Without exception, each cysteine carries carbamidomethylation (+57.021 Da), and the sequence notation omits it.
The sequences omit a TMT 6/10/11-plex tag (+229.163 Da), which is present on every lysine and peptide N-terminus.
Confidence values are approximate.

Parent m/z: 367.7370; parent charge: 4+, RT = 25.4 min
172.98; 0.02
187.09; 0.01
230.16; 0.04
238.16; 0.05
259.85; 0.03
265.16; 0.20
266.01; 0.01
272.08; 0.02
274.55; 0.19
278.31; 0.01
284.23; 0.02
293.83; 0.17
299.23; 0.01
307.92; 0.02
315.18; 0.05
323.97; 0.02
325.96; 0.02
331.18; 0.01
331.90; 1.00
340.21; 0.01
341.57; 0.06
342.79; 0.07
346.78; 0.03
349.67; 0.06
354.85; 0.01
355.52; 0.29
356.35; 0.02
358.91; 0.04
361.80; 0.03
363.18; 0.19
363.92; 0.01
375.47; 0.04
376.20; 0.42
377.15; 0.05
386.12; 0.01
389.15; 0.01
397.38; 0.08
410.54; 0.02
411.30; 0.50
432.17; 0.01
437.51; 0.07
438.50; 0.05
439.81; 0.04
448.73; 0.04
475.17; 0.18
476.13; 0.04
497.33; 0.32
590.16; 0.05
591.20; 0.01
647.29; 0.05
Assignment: KPHGDVK 99%
Modified residues: only the fixed ones; Molecular formula: C58[13C]12H117N14[15N]3O16; Error: +0.8 ppm; Backbone bonds with an ion: 4 of 6; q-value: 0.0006; Protein match: Ral GTPase-activating protein subunit alpha-1 (Ralgapa1, Q6GYP7); Residues: 5-11; Organism: Mus musculus; Neutral mass: 1466.919 Da
What each peak is:
172.98; 0.02 [none]
187.09; 0.01 [none]
230.16; 0.04 [none]
238.16; 0.05 [none]
259.85; 0.03 [none]
265.16; 0.20 [none]
266.01; 0.01 [none]
272.08; 0.02 [none]
274.55; 0.19 [none]
278.31; 0.01 [none]
284.23; 0.02 [none]
293.83; 0.17 [b4^3 or b1^2]
299.23; 0.01 [none]
307.92; 0.02 [none]
315.18; 0.05 [none]
323.97; 0.02 [none]
325.96; 0.02 [none]
331.18; 0.01 [none]
331.90; 1.00 [b5^3]
340.21; 0.01 [none]
341.57; 0.06 [none]
342.79; 0.07 [none]
346.78; 0.03 [none]
349.67; 0.06 [none]
354.85; 0.01 [none]
355.52; 0.29 [none]
356.35; 0.02 [none]
358.91; 0.04 [none]
361.80; 0.03 [none]
363.18; 0.19 [prec-H2O^4]
363.92; 0.01 [none]
375.47; 0.04 [none]
376.20; 0.42 [y1]
377.15; 0.05 [y1 iso1]
386.12; 0.01 [none]
389.15; 0.01 [none]
397.38; 0.08 [none]
410.54; 0.02 [none]
411.30; 0.50 [b3^2]
432.17; 0.01 [none]
437.51; 0.07 [none]
438.50; 0.05 [none]
439.81; 0.04 [b4^2]
448.73; 0.04 [none]
475.17; 0.18 [y2]
476.13; 0.04 [y2 iso1]
497.33; 0.32 [b5^2]
590.16; 0.05 [y3]
591.20; 0.01 [y3 iso1]
647.29; 0.05 [y4]

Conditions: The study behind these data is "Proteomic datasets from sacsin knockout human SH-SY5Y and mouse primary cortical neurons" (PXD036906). In terms of species, the sample is from Mus musculus. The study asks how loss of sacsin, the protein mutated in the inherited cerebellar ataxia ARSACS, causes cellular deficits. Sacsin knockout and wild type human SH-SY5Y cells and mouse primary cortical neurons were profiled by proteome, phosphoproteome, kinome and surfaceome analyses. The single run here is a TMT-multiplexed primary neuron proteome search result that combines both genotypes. Digested with trypsin. How were the ions fragmented? By CID. Fragment masses are of low resolution, good to about 0.5 m/z.